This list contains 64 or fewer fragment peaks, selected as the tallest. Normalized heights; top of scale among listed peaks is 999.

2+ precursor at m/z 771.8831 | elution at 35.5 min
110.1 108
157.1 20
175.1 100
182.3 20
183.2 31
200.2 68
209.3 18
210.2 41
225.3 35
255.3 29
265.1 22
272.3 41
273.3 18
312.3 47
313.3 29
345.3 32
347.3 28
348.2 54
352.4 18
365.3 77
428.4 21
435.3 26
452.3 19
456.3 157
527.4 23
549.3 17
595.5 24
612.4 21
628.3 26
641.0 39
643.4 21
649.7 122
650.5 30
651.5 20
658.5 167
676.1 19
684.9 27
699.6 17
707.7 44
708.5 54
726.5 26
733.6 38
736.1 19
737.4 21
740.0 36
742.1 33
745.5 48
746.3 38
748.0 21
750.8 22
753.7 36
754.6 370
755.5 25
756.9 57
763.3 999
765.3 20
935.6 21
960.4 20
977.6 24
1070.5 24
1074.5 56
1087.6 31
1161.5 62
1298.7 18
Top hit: QVHSNSFMRPSPR
Match confidence: 99%
Calculated mass: 1541.7521 Da | Explained intensity: 61% | Precursor neutral mass: 1541.752 Da
Interpreted peaks: 175.1 y1; 272.3 y2; 456.3 y4; 612.4 y5; 977.6 y8; 658.5 y11^2; 365.3 b3; 1087.6 b9; 255.3 y2-NH3; 595.5 y5-NH3; 726.5 y6-NH3; 1074.5 y9-NH3; 1161.5 y10-NH3; 210.2 b2-H2O; 347.3 b3-H2O; 348.2 b3-NH3; 435.3 b4-NH3; 549.3 b5-NH3; 1070.5 b9-NH3; 200.2 a2; 649.7 y11-H2O^2 or y11-NH3^2; 763.3 precursor-H2O^2; 110.1 H immonium

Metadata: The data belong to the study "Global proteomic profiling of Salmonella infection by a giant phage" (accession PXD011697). The specimen is from Salmonella phage SPN3US. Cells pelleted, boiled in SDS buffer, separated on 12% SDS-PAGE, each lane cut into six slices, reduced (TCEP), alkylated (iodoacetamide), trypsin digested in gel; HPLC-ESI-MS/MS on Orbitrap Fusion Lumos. Conditions of this sample: material: cells; medium: M9CA medium with glucose. The digest was prepared with trypsin. Instrument = Orbitrap Fusion Lumos. Fragments were measured at unit resolution, so match them within 0.5 m/z.